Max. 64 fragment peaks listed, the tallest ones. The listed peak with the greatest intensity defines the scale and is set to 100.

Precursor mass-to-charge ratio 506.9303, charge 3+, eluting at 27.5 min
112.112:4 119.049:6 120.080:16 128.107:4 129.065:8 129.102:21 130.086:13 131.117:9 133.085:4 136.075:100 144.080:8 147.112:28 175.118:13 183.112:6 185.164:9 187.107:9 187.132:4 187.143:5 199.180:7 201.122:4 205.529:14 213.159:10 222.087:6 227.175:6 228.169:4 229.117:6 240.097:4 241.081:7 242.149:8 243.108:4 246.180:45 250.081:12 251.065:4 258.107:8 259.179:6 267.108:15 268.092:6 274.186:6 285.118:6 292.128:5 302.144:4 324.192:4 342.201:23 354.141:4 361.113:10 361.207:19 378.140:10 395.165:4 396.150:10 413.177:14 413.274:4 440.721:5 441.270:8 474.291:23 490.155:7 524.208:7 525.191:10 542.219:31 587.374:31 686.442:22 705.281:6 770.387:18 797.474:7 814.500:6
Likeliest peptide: [+42.0106]-QNQEYQVLLDVK (likely)
Neutral mass: 1517.769 Da
Fragment assignments: 136.08 immonium Y | 246.18 y2 | 587.37 y5 | 542.22 b4 | 147.11 y1 | 342.20 internal LLD | 474.29 y4 | 686.44 y6 | 129.10 y1-18 | 361.21 y3 | 267.11 b2-18 | 413.18 b3 | 130.09 y1-17 | 525.19 b4-17 | 396.15 b3-17 | 213.16 internal VL | 185.16 internal VL-28 | 441.27 internal VLLD | 258.11 internal QE | 524.21 b4-18 | 797.47 y7-17 | 199.18 internal LL-28 | 285.12 b2 | 814.50 y7 | 229.12 internal LD | 268.09 b2-17 | 227.18 internal LL | 705.28 b5 | 292.13 internal YQ | 201.12 internal LD-28 | 240.10 internal QE-18 | 395.17 b3-18 | 243.11 internal NQ | 228.17 y2-18

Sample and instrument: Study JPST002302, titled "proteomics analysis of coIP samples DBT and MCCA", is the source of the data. Material from Mus musculus was analysed. Recorded for this sample: genotype: wild type; treatment: anti-MCCA antibody pull-down. Protein cleavage by trypsin. Fragment spectra were generated by HCD and measured on Q Exactive.